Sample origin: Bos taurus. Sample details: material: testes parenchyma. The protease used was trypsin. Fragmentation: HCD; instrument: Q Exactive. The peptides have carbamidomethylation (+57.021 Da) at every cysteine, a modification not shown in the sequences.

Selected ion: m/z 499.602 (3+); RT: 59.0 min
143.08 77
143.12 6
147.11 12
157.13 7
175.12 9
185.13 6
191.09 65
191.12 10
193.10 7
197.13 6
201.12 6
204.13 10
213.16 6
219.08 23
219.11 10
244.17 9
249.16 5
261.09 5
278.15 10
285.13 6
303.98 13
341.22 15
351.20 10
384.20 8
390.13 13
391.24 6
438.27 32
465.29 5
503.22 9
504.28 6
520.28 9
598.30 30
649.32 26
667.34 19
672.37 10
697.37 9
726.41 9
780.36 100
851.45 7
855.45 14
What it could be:
- HFVVDVQAYPPPK (confidence 0.99)
Modified residues: none | Explained intensity: 20% | Bonds covered: 9 of 12 | Protein: Platelet-derived growth factor receptor alpha (PDGFRA, A0A3Q1ME99) | Residues: 334-346 | Organism: Bos taurus | Measured neutral mass: 1495.784 Da | Residues whose order the peaks leave open: H1-F2, V4-D5, A8-Y9
Annotated peaks: y4 = 438.27, b5 = 598.30, y3 = 341.22, y1 = 147.11, y6 = 672.37, y2 = 244.17, b6 = 697.37, b3 = 384.20, b2 = 285.13